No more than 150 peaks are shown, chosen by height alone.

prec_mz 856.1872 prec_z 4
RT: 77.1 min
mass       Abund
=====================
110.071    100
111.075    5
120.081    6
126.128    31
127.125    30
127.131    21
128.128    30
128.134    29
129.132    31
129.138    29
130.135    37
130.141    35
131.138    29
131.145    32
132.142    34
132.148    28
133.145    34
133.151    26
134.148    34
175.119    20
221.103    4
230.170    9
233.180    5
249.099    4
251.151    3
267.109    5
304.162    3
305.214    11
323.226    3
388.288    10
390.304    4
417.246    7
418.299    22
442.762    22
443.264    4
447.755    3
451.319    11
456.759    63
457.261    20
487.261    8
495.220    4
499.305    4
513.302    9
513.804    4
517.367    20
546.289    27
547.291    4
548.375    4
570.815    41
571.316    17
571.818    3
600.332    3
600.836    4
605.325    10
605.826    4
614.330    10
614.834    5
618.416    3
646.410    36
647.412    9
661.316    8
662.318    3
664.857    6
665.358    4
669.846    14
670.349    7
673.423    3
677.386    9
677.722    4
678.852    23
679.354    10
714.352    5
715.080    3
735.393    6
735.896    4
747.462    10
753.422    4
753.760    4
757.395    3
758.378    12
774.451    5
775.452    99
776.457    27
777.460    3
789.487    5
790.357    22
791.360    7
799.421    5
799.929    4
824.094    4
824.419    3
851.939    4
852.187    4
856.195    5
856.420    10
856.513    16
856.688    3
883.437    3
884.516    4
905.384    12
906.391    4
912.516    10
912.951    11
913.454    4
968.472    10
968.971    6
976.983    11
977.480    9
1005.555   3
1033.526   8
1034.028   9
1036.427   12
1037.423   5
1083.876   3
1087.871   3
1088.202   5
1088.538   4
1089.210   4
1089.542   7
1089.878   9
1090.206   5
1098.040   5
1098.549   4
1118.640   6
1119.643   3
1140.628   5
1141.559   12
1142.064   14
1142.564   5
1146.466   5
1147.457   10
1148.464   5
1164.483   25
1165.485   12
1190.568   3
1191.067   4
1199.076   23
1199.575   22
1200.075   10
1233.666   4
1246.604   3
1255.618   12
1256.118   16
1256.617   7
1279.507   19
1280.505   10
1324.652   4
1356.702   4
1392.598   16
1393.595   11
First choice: [TMTpro]-LVEEHLDSEIQK[TMTpro]LDQMDEDELER [0.99]
Formula: C133[13C]14H239N33[15N]4O53S; Theoretical neutral mass: 3420.7216 Da; Precursor mass error: -0.5 ppm; Explained intensity: 87%; Bond coverage: 22 of 22; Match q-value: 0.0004; Protein match: Thioredoxin domain-containing protein 9 (TXNDC9, O14530); Protein positions: 24-46; Organism: Homo sapiens; Precursor neutral mass: 3420.720 Da; Order taken from the database: none
Annotated peaks:
imm(H) 110.07
imm(H) isotope 111.08
reporter 126.13
reporter 127.13
reporter 127.13
reporter 128.13
reporter 128.13
reporter 129.13
reporter 129.14
reporter 130.14
reporter 130.14
reporter 131.14
reporter 131.15
reporter 132.14
reporter 132.15
reporter 133.15
reporter 133.15
reporter 134.15
y1 175.12
int EH-H2O 249.10
int HL 251.15
int EH 267.11
y2 304.16
tag ion 305.21
a1 390.30
y3 417.25
b1 418.30
b5-H2O²⁺ 447.76
b5²⁺ 456.76
b5²⁺ isotope 457.26
int VEEH 495.22
b6²⁺ 513.30
b6²⁺ isotope 513.80
b2 517.37
y4 546.29
y4 isotope 547.29
b7²⁺ 570.82
b7²⁺ isotope 571.32
b7²⁺ 2nd isotope 571.82
b8-H2O²⁺ 605.33
b8-H2O²⁺ isotope 605.83
b8²⁺ 614.33
b8²⁺ isotope 614.83
a3 618.42
b3 646.41
b3 isotope 647.41
y5 661.32
y5 isotope 662.32
b9-H2O²⁺ 669.85
b9-H2O²⁺ isotope 670.35
b12³⁺ 677.39
b12³⁺ isotope 677.72
b9²⁺ 678.85
b9²⁺ isotope 679.35
b13³⁺ 715.08
b10²⁺ 735.39
b10²⁺ isotope 735.90
a4 747.46
b14³⁺ 753.42
b14³⁺ isotope 753.76
b4 775.45
b4 isotope 776.46
b4 2nd isotope 777.46
y6 790.36
y6 isotope 791.36
b11²⁺ 799.42
b11²⁺ isotope 799.93
precursor-NH3⁴⁺ 851.94
precursor-NH3⁴⁺ isotope 852.19
a5 884.52
y7 905.38
y7 isotope 906.39
b5 912.52
y12²⁺ 912.95
y12²⁺ isotope 913.45
y13-NH3²⁺ 968.47
y13-NH3²⁺ isotope 968.97
y13²⁺ 976.98
y13²⁺ isotope 977.48
y14²⁺ 1033.53
y14²⁺ isotope 1034.03
y8 1036.43
y8 isotope 1037.42
y15²⁺ 1098.04
y15²⁺ isotope 1098.55
b7 1140.63
y16²⁺ 1141.56
y16²⁺ isotope 1142.06
y16²⁺ 2nd isotope 1142.56
y9-H2O 1146.47
y9-NH3 1147.46
y9-NH3 isotope 1148.46
y9 1164.48
y9 isotope 1165.49
y17²⁺ 1199.08
y17²⁺ isotope 1199.58
y17²⁺ 2nd isotope 1200.08
y18-H2O²⁺ 1246.60
y18²⁺ 1255.62
y18²⁺ isotope 1256.12
y18²⁺ 2nd isotope 1256.62
y10 1279.51
y10 isotope 1280.51
b9 1356.70
y11 1392.60
y11 isotope 1393.60

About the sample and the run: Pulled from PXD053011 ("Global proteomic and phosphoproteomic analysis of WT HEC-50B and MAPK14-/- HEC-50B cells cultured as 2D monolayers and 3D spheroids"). Organism: Homo sapiens. Sample details: strain: HEC-50B; material: cells; time: 12 days culture; extract: phosphopeptides (Fe-NTA enrichment); mixed conditions: wild type and MAPK14 knockout, 2D monolayer and 3D spheroid; fraction: 2. Cleaved with trypsin. Precursors were fragmented using HCD; instrument: Orbitrap Exploris 480.